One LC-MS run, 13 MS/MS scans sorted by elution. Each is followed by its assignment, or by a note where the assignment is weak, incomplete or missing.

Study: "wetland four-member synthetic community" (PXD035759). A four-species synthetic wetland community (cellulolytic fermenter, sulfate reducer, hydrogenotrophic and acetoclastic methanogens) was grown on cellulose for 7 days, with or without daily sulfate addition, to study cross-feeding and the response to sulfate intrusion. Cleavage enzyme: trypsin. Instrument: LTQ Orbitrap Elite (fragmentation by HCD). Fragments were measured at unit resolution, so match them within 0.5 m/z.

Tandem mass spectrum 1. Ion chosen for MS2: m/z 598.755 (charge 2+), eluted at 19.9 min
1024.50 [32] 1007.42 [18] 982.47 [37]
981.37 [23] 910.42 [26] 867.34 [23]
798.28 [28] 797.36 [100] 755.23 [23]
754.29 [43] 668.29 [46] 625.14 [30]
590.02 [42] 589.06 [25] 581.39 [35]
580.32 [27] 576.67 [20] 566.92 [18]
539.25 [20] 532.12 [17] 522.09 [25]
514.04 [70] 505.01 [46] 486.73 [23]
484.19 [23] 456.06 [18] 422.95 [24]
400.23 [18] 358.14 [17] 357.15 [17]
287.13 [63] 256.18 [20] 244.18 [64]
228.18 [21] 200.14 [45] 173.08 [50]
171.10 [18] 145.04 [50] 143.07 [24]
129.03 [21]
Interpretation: not identified

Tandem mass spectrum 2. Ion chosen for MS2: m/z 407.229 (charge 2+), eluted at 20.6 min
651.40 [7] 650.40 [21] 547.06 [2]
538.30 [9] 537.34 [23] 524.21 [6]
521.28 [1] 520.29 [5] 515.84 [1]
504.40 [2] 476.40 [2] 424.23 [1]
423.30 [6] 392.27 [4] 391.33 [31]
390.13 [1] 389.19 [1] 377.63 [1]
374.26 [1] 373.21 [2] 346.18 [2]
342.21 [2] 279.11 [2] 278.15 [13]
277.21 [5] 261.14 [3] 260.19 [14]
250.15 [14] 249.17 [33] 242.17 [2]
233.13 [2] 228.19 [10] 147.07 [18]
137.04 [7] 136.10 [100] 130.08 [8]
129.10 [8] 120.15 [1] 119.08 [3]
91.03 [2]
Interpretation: TFAAYLK
Estimated probability: 0.60
Fragment assignments:
| m/z | ion |
|---|---|
| 129.10 | y1-H2O |
| 130.08 | y1-NH3 |
| 136.10 | immonium Y |
| 147.07 | y1 |
| 249.17 | b2 |
| 260.19 | y2 |
| 391.33 | b4 |
| 392.27 | b4 iso1 |
| 423.30 | y3 |
| 424.23 | y3 iso1 |

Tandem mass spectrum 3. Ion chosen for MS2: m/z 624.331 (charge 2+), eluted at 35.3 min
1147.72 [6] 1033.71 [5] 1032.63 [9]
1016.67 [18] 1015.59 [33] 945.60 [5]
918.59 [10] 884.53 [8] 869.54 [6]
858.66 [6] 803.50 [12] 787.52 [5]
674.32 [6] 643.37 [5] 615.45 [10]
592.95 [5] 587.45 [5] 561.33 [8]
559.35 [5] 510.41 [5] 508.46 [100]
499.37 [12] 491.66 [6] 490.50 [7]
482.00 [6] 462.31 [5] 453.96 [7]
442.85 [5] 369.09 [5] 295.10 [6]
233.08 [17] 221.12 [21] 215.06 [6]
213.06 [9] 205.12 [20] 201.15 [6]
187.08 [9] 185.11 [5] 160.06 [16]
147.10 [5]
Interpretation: MTPDSTIELIK
Estimated probability: 0.95
Fragment assignments:
| m/z | ion |
|---|---|
| 147.10 | y1 |
| 205.12 | a2 |
| 215.06 | b2-H2O |
| 233.08 | b2 |
| 499.37 | y9-H2O++ |
| 508.46 | y9++ |
| 615.45 | y5 |
| 803.50 | y7 |
| 918.59 | y8 |
| 1015.59 | y9 |
| 1016.67 | y9 iso1 |

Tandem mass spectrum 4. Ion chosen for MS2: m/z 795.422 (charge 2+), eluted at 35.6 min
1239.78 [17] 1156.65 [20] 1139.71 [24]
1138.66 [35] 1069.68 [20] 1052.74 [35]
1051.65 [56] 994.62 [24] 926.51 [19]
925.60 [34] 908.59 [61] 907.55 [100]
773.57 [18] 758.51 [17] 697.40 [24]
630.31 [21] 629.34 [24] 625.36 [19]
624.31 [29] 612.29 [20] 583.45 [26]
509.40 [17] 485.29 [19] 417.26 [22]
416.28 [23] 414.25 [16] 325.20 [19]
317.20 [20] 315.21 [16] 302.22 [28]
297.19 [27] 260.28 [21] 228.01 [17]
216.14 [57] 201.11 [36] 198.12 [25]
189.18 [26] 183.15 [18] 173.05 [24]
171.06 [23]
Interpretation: no confident match

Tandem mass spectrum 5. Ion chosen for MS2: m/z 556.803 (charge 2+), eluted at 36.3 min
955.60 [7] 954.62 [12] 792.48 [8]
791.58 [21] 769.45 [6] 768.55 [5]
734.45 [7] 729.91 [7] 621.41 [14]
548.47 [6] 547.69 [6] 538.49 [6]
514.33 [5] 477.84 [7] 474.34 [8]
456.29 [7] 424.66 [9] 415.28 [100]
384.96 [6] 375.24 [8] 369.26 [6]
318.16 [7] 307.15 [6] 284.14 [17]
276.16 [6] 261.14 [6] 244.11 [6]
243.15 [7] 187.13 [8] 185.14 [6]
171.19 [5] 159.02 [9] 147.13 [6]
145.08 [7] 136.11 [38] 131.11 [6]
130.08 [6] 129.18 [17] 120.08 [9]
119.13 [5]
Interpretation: GTYGLFVVEK
Estimated probability: 0.99
Fragment assignments:
| m/z | ion |
|---|---|
| 120.08 | immonium F |
| 129.18 | y1-H2O |
| 131.11 | a2 |
| 136.11 | immonium Y |
| 147.13 | y1 |
| 159.02 | b2 |
| 276.16 | y2 |
| 375.24 | y3 |
| 456.29 | y4-H2O |
| 477.84 | y8++ |
| 621.41 | y5 |
| 734.45 | y6 |
| 791.58 | y7 |
| 792.48 | y7 iso1 |
| 954.62 | y8 |
| 955.60 | y8 iso1 |

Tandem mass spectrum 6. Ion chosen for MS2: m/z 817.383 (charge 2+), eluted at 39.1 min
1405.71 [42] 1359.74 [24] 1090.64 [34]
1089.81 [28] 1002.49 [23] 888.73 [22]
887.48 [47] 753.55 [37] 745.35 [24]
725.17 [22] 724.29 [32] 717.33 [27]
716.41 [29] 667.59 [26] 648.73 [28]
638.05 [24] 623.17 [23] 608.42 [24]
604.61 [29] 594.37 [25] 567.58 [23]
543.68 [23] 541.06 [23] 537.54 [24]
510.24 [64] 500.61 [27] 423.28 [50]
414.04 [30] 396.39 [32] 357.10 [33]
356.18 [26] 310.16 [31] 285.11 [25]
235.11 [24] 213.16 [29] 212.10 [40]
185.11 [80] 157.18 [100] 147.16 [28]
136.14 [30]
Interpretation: no confident match

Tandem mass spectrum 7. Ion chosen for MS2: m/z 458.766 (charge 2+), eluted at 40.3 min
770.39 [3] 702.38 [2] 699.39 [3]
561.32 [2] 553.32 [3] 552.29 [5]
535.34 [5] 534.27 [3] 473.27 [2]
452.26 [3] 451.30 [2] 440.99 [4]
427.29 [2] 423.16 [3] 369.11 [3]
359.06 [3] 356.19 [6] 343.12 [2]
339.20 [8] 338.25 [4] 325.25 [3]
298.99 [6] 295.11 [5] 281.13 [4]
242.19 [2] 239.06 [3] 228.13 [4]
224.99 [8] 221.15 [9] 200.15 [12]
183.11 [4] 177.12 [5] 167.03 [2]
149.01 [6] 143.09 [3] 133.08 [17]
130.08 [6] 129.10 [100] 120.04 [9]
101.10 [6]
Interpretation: not identified

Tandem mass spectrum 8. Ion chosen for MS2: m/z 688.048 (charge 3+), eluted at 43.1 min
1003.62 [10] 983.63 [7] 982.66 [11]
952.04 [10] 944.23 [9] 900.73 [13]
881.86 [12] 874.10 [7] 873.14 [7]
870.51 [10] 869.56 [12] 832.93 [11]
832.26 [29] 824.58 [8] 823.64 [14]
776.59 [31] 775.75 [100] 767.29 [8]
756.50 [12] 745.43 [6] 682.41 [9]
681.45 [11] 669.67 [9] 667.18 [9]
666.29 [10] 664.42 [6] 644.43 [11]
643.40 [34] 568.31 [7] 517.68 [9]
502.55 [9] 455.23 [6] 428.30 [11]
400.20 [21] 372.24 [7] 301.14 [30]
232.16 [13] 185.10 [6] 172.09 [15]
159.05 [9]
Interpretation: NGEVIPDNQLLLIPKADGR
Estimated probability: 0.99
Fragment assignments:
| m/z | ion |
|---|---|
| 172.09 | b2 |
| 232.16 | y2 |
| 301.14 | b3 |
| 372.24 | a4 |
| 400.20 | b4 |
| 517.68 | y14+++ |
| 643.40 | y6 |
| 644.43 | y6 iso1 |
| 669.67 | y12++ |
| 756.50 | y7 |
| 775.75 | y14++ |
| 832.26 | y15++ |
| 869.56 | y8 |
| 881.86 | y16++ |
| 982.66 | y9 |
| 983.63 | y9 iso1 |

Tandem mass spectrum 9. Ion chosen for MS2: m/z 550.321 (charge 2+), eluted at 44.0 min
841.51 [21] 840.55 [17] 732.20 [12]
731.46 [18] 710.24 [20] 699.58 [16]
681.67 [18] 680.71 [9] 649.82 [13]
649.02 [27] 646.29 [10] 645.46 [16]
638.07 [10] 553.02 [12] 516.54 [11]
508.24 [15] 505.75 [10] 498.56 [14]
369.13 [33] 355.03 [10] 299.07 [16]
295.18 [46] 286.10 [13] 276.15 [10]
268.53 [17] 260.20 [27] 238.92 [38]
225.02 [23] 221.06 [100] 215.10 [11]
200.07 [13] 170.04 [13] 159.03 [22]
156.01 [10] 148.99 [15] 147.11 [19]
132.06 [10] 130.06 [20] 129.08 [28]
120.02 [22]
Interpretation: LDIIANEALK
Estimated probability: 0.55
Fragment assignments:
| m/z | ion |
|---|---|
| 129.08 | y1-H2O |
| 147.11 | y1 |
| 260.20 | y2 |
| 508.24 | b5-H2O |
| 645.46 | y6 |
| 840.55 | b8 |

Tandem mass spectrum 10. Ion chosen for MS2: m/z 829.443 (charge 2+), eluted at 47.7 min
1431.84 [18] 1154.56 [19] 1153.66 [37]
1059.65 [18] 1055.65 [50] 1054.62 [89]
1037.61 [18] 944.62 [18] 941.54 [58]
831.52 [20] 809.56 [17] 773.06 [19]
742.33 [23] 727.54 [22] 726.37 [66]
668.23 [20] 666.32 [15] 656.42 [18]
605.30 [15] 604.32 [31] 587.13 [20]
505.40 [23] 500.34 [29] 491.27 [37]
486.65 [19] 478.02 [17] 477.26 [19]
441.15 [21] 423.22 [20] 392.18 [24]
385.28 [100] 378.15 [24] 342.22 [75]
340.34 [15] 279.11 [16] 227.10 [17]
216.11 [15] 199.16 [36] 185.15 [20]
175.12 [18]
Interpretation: LLDYVINTPEDPLR
Estimated probability: 0.99
Fragment assignments:
| m/z | ion |
|---|---|
| 175.12 | y1 |
| 199.16 | a2 |
| 227.10 | b2 |
| 342.22 | b3 |
| 385.28 | y3 |
| 477.26 | a4 |
| 500.34 | y4 |
| 505.40 | b4 |
| 604.32 | b5 |
| 605.30 | b5 iso1 |
| 726.37 | y6 |
| 727.54 | y6 iso1 |
| 773.06 | y13++ |
| 809.56 | y7-H2O |
| 831.52 | b7 |
| 941.54 | y8 |
| 1037.61 | y9-NH3 |
| 1054.62 | y9 |
| 1055.65 | y9 iso1 |
| 1153.66 | y10 |
| 1154.56 | y10 iso1 |
| 1431.84 | y12 |

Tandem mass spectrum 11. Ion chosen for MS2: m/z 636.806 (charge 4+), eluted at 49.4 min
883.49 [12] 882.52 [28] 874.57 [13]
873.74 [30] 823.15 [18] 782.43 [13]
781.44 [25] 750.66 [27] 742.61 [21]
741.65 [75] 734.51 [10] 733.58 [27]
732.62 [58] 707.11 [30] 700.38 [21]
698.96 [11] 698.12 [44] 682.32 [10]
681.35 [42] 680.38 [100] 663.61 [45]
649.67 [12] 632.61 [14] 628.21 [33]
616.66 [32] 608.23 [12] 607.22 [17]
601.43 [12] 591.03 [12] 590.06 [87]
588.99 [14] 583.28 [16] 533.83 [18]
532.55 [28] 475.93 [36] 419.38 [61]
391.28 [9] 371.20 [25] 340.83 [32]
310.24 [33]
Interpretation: unidentified

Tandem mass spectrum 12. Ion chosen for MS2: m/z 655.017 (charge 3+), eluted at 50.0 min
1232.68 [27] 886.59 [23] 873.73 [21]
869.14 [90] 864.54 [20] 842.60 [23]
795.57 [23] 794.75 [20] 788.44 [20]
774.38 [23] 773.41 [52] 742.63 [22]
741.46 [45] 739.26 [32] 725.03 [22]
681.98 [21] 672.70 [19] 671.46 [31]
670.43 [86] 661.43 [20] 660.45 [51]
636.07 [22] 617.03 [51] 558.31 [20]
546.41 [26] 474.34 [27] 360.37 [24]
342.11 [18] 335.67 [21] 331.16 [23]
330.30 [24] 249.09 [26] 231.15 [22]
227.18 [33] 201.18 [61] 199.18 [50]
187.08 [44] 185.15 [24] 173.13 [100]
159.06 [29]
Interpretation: not identified

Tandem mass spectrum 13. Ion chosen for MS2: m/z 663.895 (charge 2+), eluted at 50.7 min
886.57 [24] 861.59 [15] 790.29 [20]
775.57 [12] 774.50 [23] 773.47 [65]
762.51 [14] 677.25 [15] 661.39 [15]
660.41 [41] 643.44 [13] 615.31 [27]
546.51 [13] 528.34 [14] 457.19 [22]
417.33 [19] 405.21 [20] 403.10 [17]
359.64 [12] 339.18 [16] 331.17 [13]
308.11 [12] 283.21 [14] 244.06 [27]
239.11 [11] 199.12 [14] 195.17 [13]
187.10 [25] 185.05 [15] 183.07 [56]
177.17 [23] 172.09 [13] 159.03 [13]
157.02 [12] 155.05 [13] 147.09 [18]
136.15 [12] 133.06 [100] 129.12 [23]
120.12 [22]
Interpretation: no peptide assigned